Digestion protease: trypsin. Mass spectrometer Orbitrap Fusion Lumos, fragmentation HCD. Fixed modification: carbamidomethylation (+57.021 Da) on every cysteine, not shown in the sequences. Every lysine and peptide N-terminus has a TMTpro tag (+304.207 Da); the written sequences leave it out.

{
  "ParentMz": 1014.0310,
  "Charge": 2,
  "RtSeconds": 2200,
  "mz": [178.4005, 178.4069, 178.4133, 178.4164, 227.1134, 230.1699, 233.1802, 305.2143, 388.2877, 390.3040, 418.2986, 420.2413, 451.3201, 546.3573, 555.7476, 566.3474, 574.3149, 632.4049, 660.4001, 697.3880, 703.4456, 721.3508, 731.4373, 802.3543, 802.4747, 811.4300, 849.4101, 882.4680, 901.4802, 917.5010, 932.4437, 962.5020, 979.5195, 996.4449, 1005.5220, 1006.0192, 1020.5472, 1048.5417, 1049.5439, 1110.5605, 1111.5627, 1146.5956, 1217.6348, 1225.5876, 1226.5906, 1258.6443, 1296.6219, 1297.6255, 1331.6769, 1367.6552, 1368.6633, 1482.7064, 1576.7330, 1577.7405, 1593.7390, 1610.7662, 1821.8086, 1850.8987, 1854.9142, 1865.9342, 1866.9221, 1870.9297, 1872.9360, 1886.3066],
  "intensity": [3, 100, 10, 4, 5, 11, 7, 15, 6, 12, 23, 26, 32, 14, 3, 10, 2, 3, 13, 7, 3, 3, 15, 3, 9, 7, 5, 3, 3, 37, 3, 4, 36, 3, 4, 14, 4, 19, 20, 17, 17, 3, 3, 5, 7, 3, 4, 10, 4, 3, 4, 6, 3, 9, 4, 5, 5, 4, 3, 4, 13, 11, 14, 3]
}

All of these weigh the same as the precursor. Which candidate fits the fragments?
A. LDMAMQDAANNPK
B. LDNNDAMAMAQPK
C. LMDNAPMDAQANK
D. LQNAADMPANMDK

Which one? D, LQNAADMPANMDK. Count of matched b and y ions: 3 for A, 3 for B, 3 for C and 18 for D.

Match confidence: confident, 99%
Ion assignments: b6 917.5010, y6 979.5195, y1 451.3201, b1 418.2986, b7 isotope 1049.5439, b7 1048.5417, y7 isotope 1111.5627, y7 1110.5605, tag ion 305.2143, b4 731.4373, b2 546.3573, b3 660.4001, a1 390.3040, y2 566.3474, b5 802.4747, y3 697.3880, y4 811.4300, y8 isotope 1226.5906, y8 1225.5876, y10 isotope 1368.6633, y9 1296.6219, parent-NH3^2+ 1005.5220, y6-NH3 962.5020, a7 1020.5472, y10 1367.6552, a4 703.4456, y5 882.4680, b12 1576.7330, a3 632.4049